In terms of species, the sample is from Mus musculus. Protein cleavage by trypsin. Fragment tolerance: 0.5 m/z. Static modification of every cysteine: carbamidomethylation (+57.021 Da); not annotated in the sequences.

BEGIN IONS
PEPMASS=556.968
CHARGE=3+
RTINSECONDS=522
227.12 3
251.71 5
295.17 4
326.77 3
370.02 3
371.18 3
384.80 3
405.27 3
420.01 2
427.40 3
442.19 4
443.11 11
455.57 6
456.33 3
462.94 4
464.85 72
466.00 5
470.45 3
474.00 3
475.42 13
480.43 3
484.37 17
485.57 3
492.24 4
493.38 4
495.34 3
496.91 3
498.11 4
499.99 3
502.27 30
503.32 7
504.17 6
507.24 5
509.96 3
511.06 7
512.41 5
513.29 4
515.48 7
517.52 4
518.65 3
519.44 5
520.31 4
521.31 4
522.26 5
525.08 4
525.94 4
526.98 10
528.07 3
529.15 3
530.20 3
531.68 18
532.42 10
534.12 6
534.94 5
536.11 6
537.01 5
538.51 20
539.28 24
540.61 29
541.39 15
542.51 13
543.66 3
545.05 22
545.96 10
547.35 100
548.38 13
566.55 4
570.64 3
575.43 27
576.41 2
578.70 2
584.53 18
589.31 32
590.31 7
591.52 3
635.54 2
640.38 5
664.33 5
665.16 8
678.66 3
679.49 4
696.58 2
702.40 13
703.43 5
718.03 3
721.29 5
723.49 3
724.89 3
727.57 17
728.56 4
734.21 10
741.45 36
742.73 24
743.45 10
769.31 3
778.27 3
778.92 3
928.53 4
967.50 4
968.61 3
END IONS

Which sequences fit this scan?
LAERLGTPELSPTER (99%)

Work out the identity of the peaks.
405.27  y3
502.27  y4
589.31  y5
702.40  y6
928.53  y8
464.85  y8^2+
742.73  y13^2+
640.38  b6
741.45  b7
967.50  b9
584.53  b11^2+
475.42  b9-H2O^2+
575.43  b11-H2O^2+
484.37  b9^2+ or y4-H2O
503.32  y4 isotope
590.31  y5 isotope
703.43  y6 isotope
968.61  b9 isotope